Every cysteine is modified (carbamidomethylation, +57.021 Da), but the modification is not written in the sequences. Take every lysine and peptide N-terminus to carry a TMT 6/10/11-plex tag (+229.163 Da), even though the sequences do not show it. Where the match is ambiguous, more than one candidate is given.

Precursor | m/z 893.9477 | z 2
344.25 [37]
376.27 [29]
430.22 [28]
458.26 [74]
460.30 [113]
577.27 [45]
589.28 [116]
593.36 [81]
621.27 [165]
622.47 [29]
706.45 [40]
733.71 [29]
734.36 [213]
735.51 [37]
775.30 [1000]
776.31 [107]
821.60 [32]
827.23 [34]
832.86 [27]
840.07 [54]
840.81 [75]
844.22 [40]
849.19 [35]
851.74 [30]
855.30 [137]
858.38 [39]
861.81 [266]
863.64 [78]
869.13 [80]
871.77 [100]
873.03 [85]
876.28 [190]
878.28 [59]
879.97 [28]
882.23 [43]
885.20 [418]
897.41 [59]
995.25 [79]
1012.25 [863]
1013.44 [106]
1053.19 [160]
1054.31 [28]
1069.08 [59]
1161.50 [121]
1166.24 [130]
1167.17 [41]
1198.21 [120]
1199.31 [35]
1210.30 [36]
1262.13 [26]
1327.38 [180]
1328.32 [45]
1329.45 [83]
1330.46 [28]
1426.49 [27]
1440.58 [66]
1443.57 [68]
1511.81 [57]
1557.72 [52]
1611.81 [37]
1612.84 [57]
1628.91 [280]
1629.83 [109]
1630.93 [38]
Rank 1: NNYLYDGEEIATR (0.99)
Formula: C75[13C]4H120N19[15N]O27
Calculated mass: 1785.8736 Da
Error: +4.0 ppm
Bonds covered: 9 of 12
Protein's organism: Homo sapiens
Measured neutral mass: 1785.881 Da
Cleavage: one end was not made by the enzyme
Annotation: 775.30: y7, 1012.25: b6, 885.20: precursor-18(2+), 734.36: b4, 1327.38: b9, 621.27: b3, 1053.19: y9, 1166.24: y10, 1198.21: b8, 589.28: y5, 460.30: y4, 776.31: y7 iso1, 1013.44: b6 iso1, 1329.45: y11, 593.36: a3, 869.13: a5, 995.25: b6-17, 458.26: b2, 1443.57: y12, 1440.58: b10, 897.41: b5, 1328.32: b9 iso1, 1167.17: y10 iso1, 735.51: b4 iso1, 1199.31: b8 iso1, 1330.46: y11 iso1, 430.22: a2, 1054.31: y9 iso1, 1426.49: y12-17

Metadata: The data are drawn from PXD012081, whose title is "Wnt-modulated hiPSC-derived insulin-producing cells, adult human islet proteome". The sample comes from Homo sapiens. Sample details: run type: fraction series; material: hiPSC-derived pancreatic endocrine cells and adult pancreatic islets (mixed in TMT pool); extract: basic pH reversed-phase peptide fraction. The digest was prepared with trypsin. Instrument and fragmentation method: Orbitrap Fusion, CID. Fragment masses are of low resolution, good to about 0.5 m/z.